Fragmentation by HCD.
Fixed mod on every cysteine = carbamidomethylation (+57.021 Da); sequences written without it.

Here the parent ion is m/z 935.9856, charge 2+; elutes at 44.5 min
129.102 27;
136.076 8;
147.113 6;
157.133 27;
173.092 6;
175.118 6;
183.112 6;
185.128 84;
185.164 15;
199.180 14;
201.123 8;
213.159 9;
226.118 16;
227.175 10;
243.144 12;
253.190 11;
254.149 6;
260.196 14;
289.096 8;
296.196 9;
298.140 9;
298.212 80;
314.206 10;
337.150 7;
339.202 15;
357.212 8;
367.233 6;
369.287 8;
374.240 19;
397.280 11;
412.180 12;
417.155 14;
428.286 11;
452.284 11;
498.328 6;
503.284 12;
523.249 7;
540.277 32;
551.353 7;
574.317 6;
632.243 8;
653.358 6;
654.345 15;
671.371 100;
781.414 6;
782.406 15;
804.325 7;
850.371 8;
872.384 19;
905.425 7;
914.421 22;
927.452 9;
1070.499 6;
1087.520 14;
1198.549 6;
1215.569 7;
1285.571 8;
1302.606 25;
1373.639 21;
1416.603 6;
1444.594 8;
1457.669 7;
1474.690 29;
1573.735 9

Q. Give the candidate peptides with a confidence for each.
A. ALLVTASQCQQPAENKL
Match confidence: confident, 99%
Other candidates: n/a

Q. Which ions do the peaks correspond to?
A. [(157.133, "a_2"), (173.092, "int(TA)"), (183.112, "int(VT-18)"), (185.128, "b_2"), (185.164, "int(LV-28)"), (199.180, "int(LL-28)"), (201.123, "int(VT)"), (213.159, "int(LV)"), (226.118, "int(QP)"), (227.175, "int(LL)"), (243.144, "int(NK)"), (260.196, "y_2"), (289.096, "int(QC)"), (296.196, "int(LVT-18)"), (298.140, "int(PAE)"), (298.212, "b_3"), (314.206, "int(LVT)"), (357.212, "y_3-17"), (369.287, "a_4"), (374.240, "y_3"), (397.280, "b_4"), (412.180, "int(PAEN)"), (417.155, "int(QCQ)"), (498.328, "b_5"), (503.284, "y_4"), (540.277, "int(PAENK)"), (551.353, "b_6-18"), (574.317, "y_5"), (653.358, "y_6-18"), (654.345, "y_6-17"), (671.371, "y_6"), (781.414, "y_7-18"), (782.406, "y_7-17"), (927.452, "b_9-17"), (1070.499, "y_9-17"), (1087.520, "y_9"), (1198.549, "y_10-17"), (1215.569, "y_10"), (1285.571, "y_11-17"), (1302.606, "y_11"), (1373.639, "y_12"), (1457.669, "y_13-17"), (1474.690, "y_13")]